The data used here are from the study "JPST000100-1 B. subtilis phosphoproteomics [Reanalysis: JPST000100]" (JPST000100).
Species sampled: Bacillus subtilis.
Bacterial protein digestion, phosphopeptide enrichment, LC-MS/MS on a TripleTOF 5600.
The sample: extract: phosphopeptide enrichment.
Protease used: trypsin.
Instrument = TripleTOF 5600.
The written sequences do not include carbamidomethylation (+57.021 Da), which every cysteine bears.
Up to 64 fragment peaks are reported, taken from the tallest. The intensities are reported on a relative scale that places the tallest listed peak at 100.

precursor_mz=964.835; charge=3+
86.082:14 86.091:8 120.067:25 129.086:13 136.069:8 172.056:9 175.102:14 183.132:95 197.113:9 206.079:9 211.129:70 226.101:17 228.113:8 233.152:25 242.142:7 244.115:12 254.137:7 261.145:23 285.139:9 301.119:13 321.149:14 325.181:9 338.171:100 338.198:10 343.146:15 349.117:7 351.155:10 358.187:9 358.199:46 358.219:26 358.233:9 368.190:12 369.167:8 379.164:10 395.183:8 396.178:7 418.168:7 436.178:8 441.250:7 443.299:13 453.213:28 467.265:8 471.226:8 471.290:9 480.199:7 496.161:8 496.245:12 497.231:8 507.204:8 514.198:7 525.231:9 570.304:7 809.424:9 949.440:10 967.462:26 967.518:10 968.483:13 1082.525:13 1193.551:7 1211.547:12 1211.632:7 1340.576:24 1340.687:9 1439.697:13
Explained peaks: y3 = 453.21 | y8 = 967.46 | y10 = 1211.55 | y11 = 1340.58 | b3 = 358.22 | y3-NH3 = 436.18 | y8-H2O = 949.44 | b23-H2O++ = 1211.63
Hits:
1. PLFIVENGLGAVDKVEEDGTIQDDYR (low)